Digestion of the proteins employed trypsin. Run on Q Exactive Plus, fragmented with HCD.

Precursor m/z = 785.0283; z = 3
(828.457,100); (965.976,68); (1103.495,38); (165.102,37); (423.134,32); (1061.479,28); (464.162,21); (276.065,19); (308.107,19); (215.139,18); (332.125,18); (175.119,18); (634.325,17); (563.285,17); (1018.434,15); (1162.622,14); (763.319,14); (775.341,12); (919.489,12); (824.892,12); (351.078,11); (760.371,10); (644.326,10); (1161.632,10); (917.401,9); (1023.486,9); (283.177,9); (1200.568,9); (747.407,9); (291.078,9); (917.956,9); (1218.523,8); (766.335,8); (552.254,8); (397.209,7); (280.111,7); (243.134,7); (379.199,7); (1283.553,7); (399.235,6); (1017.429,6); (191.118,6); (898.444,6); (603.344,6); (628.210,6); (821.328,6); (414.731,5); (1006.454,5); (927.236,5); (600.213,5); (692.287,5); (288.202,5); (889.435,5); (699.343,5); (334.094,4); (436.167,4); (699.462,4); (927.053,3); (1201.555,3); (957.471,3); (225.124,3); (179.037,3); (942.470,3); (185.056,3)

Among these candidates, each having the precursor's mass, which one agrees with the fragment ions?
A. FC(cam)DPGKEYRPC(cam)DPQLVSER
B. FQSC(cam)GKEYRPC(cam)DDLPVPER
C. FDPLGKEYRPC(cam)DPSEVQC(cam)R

Pick A, FC(cam)DPGKEYRPC(cam)DPQLVSER. Number of matched b and y ions: 13 for A, 2 for B and 2 for C.

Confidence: 0.99
Identified fragments:
- y_1, 175.119
- int(C(cam)D), 276.065
- a_2, 280.111
- int(PGK), 283.177
- b_2, 308.107
- y_7++, 414.731
- b_3, 423.134
- y_9++, 552.254
- y_5, 603.344
- y_12++, 760.371
- b_12++, 763.319
- y_13++, 824.892
- y_7, 828.457
- y_16-NH3++, 957.471
- y_16++, 965.976
- y_17++, 1023.486
- y_10, 1200.568